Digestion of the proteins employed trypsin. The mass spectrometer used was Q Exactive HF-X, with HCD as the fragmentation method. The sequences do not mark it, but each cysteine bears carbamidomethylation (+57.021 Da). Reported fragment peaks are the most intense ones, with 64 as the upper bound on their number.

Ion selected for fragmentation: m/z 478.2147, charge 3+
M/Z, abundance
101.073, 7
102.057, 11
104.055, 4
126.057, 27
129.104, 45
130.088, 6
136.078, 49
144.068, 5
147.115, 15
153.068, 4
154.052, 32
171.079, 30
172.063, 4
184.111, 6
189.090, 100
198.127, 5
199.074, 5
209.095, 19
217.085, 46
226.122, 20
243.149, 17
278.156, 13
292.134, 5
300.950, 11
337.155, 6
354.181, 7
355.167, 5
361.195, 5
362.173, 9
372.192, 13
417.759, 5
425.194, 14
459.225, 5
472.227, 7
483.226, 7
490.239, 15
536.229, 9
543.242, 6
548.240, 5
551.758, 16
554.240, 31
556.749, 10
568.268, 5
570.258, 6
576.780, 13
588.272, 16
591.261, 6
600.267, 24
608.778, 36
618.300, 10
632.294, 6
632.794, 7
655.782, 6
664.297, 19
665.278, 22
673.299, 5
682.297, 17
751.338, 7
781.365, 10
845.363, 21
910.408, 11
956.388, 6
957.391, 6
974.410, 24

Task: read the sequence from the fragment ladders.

From precursor m/z 478.2147 and charge 3+, the neutral mass comes to 1431.622 Da.

y ladder from the C-terminus, baseline water + proton = 19.018:
y1 147.115: +128.097 = K
y2 278.156: +131.041 = M
y3 425.194: +147.038 = M(+15.99)
y4 554.240: +129.046 = E
y5 682.297: +128.057 = Q
y6 845.363: +163.066 = Y
y7 974.410: +129.047 = E
Final y -> MH+: 458.22 = a stretch that the mass alone does not identify

b ions in order from the N-terminus, measured from a proton (1.007):
b2 217.085: +216.078 = perhaps D + T, or E + S (order unknown)
b4 459.225: +242.140 = perhaps E + L/I, or K + N (order unknown)
b5 588.272: +129.047 = E
b6 751.338: +163.066 = Y

Putting the steps together: [gap 216.078][gap 242.140]EYQEM[+15.9949]MK. This is not a full sequence.

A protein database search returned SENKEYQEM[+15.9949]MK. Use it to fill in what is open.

- SE: calculated 216.075, observed 216.078
- NK: calculated 242.138, observed 242.140
The peptide's calculated mass is 1431.601 Da.

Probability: 90%
Close rivals: SENKEYQEMM[+15.9949]K (5%)
Identified fragments for the first candidate: 101.073 -> Q immonium, 102.057 -> E immonium, 104.055 -> M immonium, 129.104 -> y1-H2O, 130.088 -> y1-NH3, 136.078 -> Y immonium, 147.115 -> y1, 189.090 -> a2, 199.074 -> b2-H2O, 217.085 -> b2, 243.149 -> internal NK, 278.156 -> y2, 292.134 -> internal YQ, 354.181 -> internal ENK-H2O, 361.195 -> y3-CH4SO, 372.192 -> internal ENK, 425.194 -> y3, 459.225 -> b4, 490.239 -> y4-CH4SO, 536.229 -> y4-H2O, 543.242 -> y8-NH3++, 551.758 -> y8++, 554.240 -> y4, 570.258 -> b5-H2O, 576.780 -> y9-CH4SO++, 588.272 -> b5, 600.267 -> y9-NH3++, 608.778 -> y9++, 618.300 -> y5-CH4SO, 664.297 -> y10-H2O++, 665.278 -> y5-NH3, 673.299 -> y10++, 682.297 -> y5, 751.338 -> b6, 781.365 -> y6-CH4SO, 845.363 -> y6, 910.408 -> y7-CH4SO, 956.388 -> y7-H2O, 957.391 -> y7-NH3, 974.410 -> y7